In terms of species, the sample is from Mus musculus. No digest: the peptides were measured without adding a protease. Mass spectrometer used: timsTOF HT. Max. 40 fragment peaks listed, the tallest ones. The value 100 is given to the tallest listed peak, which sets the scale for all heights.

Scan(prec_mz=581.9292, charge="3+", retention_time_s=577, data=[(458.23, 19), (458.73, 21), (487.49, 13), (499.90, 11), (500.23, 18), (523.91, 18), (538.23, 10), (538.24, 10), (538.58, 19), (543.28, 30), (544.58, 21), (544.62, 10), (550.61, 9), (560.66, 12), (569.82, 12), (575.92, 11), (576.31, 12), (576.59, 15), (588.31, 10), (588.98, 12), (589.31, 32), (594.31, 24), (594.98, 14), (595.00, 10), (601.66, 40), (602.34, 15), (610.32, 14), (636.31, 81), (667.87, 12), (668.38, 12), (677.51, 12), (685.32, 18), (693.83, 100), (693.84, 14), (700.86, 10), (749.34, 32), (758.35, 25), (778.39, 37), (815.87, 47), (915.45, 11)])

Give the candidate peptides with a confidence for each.
1. (+42.01)-ADEDGEGIHPSAPHRN - 99%

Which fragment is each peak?
y8^2 (458.23) | y8^2 13C (458.73) | y10^2 (543.28) | precursor-H2O^3 (575.92) | y5 (594.31) | y12^2 (636.31) | y13-NH3^2 (685.32) | y13^2 (693.83) | y14-H2O^2 (749.34) | y14^2 (758.35) | y7 (778.39) | y15^2 (815.87) | y8 (915.45)

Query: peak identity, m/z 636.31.
Assignment for m/z 636.31: y12^2, i.e. the last 12 residues (GEGIHPSAPHRN), charge 2+.

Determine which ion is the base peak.
The annotation at m/z 693.83 is y13^2, which stands for the last 13 residues (DGEGIHPSAPHRN), charge 2+.

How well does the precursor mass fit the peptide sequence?
Compared with the calculated m/z (581.9276), the error amounts to +2.8 ppm.